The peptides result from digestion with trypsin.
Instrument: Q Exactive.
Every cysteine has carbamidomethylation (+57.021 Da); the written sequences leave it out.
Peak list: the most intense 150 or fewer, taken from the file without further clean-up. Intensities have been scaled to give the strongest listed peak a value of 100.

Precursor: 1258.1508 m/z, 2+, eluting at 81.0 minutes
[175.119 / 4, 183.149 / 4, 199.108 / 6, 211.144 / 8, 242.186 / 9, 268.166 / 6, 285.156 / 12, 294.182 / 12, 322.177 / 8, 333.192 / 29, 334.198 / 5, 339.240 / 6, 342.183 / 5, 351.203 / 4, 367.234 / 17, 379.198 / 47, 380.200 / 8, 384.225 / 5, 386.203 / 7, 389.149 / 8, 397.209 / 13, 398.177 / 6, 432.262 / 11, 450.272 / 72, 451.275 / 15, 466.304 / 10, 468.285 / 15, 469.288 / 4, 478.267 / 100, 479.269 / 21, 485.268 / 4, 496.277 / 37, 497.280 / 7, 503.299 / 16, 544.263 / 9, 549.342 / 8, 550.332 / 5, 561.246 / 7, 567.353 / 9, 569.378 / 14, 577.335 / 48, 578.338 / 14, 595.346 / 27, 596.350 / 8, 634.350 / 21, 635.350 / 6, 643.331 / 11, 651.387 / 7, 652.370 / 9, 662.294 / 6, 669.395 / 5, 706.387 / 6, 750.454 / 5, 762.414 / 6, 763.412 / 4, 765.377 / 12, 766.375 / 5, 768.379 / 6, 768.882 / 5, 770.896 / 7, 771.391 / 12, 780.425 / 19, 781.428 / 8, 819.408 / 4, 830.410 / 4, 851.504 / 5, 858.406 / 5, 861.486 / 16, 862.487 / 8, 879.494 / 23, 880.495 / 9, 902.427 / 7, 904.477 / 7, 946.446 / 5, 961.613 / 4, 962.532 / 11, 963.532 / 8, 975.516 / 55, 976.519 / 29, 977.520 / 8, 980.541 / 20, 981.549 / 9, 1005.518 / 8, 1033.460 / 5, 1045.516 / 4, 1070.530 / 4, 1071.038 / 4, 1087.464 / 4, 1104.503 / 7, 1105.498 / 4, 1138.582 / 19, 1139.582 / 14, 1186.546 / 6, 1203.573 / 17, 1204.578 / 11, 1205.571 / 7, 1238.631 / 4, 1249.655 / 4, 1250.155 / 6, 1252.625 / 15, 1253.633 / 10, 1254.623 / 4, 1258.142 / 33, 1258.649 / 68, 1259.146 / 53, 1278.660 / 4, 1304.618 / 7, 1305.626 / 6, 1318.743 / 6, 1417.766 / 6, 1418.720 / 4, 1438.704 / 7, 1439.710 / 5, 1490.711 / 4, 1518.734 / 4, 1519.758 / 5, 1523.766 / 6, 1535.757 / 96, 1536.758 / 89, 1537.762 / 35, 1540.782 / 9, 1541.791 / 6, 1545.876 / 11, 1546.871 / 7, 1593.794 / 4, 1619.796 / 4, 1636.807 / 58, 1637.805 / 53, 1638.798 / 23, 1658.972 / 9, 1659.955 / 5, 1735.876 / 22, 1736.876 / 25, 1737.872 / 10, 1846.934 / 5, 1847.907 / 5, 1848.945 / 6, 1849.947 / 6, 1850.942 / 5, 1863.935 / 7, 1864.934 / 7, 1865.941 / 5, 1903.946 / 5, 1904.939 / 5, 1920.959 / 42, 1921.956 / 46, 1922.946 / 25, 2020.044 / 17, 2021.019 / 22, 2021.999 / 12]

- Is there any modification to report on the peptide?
  No, none to report.

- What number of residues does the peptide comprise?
  The peptide is 22 residues long.

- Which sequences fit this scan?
  EPLGVVGQVTPWNYPLMMAVWK (99%)

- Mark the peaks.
  y2: 333.192
y3: 432.262
y4: 503.299
y6: 765.377
y8: 975.516
y9: 1138.582
y10: 1252.625
y11: 1438.704
y12: 1535.757
y12 2+: 768.379
y13: 1636.807
y14: 1735.876
y15: 1863.935
y16: 1920.959
b4: 397.209
b5: 496.277
b6: 595.346
b7: 652.370
b8: 780.425
b9: 879.494
b10: 980.541
b14: 1540.782
y12-NH3: 1518.734
b3-H2O: 322.177
b4-H2O: 379.198
b5-H2O: 478.267
b6-H2O: 577.335
b8-H2O: 762.414
b9-H2O: 861.486
b10-H2O: 962.532
b14-NH3: 1523.766
a2: 199.108
a5: 468.285
a6: 567.353
a9: 851.504
precursor 2+: 1258.142
int. PL-CO: 183.149
int. PL: 211.144
int. PLG: 268.166
int. VGQ: 285.156
int. PLM: 342.183
int. PLGV: 367.234
int. VVGQ: 384.225
int. GQVT: 386.203
int. PWN: 398.177
int. PLGVV: 466.304
int. PLMMA: 544.263
int. PWNY: 561.246
int. PLMMAV: 643.331
int. PWNYPL: 771.391
y2 13C: 334.198
b4-H2O 13C: 380.200
a5 13C: 469.288
b5-H2O 13C: 479.269
b5 13C: 497.280
b6-H2O 13C: 578.338
b6 13C: 596.350
b8-H2O 13C: 763.412
y6 13C: 766.375
y12 2+ 13C: 768.882
b8 13C: 781.428
b9-H2O 13C: 862.487
b9 13C: 880.495
b10-H2O 13C: 963.532
y8 13C: 976.519
y8 13C2: 977.520
b10 13C: 981.549
y9 13C: 1139.582
y10 13C: 1253.633
y10 13C2: 1254.623
precursor 2+ 13C: 1258.649
precursor 2+ 13C2: 1259.146
y11 13C: 1439.710
y12-NH3 13C: 1519.758
y12 13C: 1536.758
y12 13C2: 1537.762
b14 13C: 1541.791
y13 13C: 1637.805
y13 13C2: 1638.798
y14 13C: 1736.876
y14 13C2: 1737.872
y15 13C: 1864.934
y15 13C2: 1865.941
y16 13C: 1921.956
y16 13C2: 1922.946
Likely interfering peptide: CDLIADGIIGAVEEVGVHVPVVVR [z=2] - y1 175.119, b3 389.149, y5 569.378, b8 858.406, y12 1318.743, y15 1545.876, y16 1658.972